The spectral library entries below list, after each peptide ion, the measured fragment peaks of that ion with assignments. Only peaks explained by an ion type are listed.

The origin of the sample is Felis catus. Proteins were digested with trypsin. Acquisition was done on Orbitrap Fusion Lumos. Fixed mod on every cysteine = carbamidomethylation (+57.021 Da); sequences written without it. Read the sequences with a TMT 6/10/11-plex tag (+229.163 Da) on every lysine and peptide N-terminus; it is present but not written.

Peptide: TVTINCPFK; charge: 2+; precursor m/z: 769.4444
ion 120.080: 5 "imm F"
ion 230.170: 100 "cleaved tag"
ion 303.223: 11 "a1+"
ion 331.218: 58 "b1+"
ion 376.276: 59 "y1+"
ion 402.292: 13 "a2+"
ion 430.287: 39 "b2+"
ion 513.323: 13 "b3-H2O+"
ion 523.342: 12 "y2+"
ion 531.334: 66 "b3+"
ion 616.425: 19 "a4+"
ion 620.398: 91 "y3+"
ion 626.407: 7 "b4-H2O+"
ion 644.418: 22 "b4+"
ion 758.462: 33 "b5+"
ion 760.435: 14 "precursor-H2O++"
ion 760.933: 26 "precursor-NH3++"
ion 780.428: 35 "y4+"
ion 890.496: 23 "a6+"
ion 894.470: 68 "y5+"
ion 918.493: 36 "b6+"
ion 1007.556: 23 "y6+"
ion 1108.602: 46 "y7+"
ion 1207.669: 23 "y8+"
Confidence: 99%

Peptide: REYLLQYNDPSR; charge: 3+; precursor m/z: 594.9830
ion 136.075: 9 "imm Y"
ion 175.119: 16 "y1+"
ion 230.170: 15 "cleaved tag"
ion 245.125: 4 "y2-NH3+"
ion 258.161: 7 "b2++"
ion 339.694: 4 "b3++"
ion 341.193: 6 "y3-H2O+"
ion 342.177: 9 "y3-NH3+"
ion 359.204: 90 "y3+"
ion 396.234: 10 "b4++"
ion 452.777: 12 "b5++"
ion 516.805: 24 "b6++"
ion 588.979: 4 "precursor-H2O+++"
ion 589.308: 10 "precursor-NH3+++"
ion 598.336: 5 "b7++"
ion 655.361: 9 "b8++"
ion 661.351: 12 "b3-NH3+"
ion 704.360: 14 "b9-NH3++"
ion 712.872: 100 "b9++"
ion 751.335: 14 "y6+"
ion 774.434: 14 "b4-NH3+"
ion 791.460: 10 "b4+"
ion 862.376: 4 "y7-NH3+"
ion 876.549: 4 "a5+"
ion 879.396: 11 "y7+"
ion 887.515: 6 "b5-NH3+"
ion 904.543: 12 "b5+"
ion 992.475: 4 "y8+"
ion 1004.613: 4 "a6+"
ion 1032.608: 6 "b6+"
ion 1268.629: 4 "y10+"
Confidence: 99%

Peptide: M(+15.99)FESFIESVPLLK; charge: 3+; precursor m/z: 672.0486
ion 120.080: 22 "imm F"
ion 183.149: 13 "int. PL-CO"
ion 197.128: 5 "int. VP"
ion 211.144: 8 "int. PL"
ion 230.170: 19 "cleaved tag"
ion 310.213: 5 "int. VPL"
ion 350.252: 10 "y4++"
ion 376.276: 35 "y1+"
ion 489.360: 31 "y2+"
ion 524.276: 4 "b2+"
ion 602.444: 14 "y3+"
ion 653.319: 5 "b3+"
ion 699.496: 100 "y4+"
ion 722.338: 8 "b4-H2O+"
ion 740.348: 15 "b4+"
ion 823.419: 7 "b5-CH4SO+"
ion 859.418: 5 "a5+"
ion 869.407: 8 "b5-H2O+"
ion 887.416: 61 "b5+"
ion 1000.499: 13 "b6+"
ion 1065.549: 6 "b7-CH4SO+"
ion 1129.538: 4 "b7+"
ion 1152.574: 5 "b8-CH4SO+"
ion 1198.563: 17 "b8-H2O+"
ion 1216.569: 4 "b8+"
Confidence: 99%